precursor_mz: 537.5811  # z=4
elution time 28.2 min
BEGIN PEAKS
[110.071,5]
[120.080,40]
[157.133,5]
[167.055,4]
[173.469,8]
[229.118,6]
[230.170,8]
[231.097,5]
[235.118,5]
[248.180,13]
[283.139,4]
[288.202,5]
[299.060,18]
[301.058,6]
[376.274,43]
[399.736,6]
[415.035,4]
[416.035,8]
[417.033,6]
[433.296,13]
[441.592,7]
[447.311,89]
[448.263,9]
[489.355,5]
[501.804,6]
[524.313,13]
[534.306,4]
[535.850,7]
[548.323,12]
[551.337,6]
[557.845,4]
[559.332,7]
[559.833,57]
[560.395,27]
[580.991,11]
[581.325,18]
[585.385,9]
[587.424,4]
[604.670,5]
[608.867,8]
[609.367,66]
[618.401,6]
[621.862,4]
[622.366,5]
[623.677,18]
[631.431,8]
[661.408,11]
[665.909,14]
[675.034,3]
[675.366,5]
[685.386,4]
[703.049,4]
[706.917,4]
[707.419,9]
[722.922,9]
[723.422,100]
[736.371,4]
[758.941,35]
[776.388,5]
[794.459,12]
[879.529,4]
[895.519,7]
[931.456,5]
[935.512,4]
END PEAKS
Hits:
1. (tmt)-K(tmt)PEYAAVLDAAIAK(tmt), 99%
Molecular formula: C91[13C]12H170N19[15N]3O26; Calculated monoisotopic mass: 2146.2970 Da; Mass error: -0.8 ppm; Explained intensity: 56%; Cleavages seen: 10 of 13; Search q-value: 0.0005; Protein: Transaldolase (CTHT_0013420, G0S1F6); Protein positions: 46-59; Organism: Chaetomium thermophilum; Precursor neutral mass: 2146.295 Da; Residues whose order the peaks leave open: P2-A5
Ions assigned:
229.118,int(LD)
230.170,cleaved tag
376.274,y1
447.311,y2
524.313,b5 2+
559.833,b6 2+
560.395,y3
587.424,b1
609.367,b7 2+
631.431,y4
665.909,b8 2+
723.422,b9 2+
758.941,b10 2+
794.459,b11 2+

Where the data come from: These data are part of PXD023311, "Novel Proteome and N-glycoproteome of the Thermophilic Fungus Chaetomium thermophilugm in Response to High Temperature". The biological source of the sample is Thermochaetoides thermophila. The sample: strain: CGMCC 3.17990; material: mycelium; medium: CCM medium; time: 3 days growth; temperature: 30, 50 and 55 °C mixed in one TMT set; fraction: 5. Protease for the digest: trypsin. Which instrument and fragmentation? Q Exactive Plus and HCD.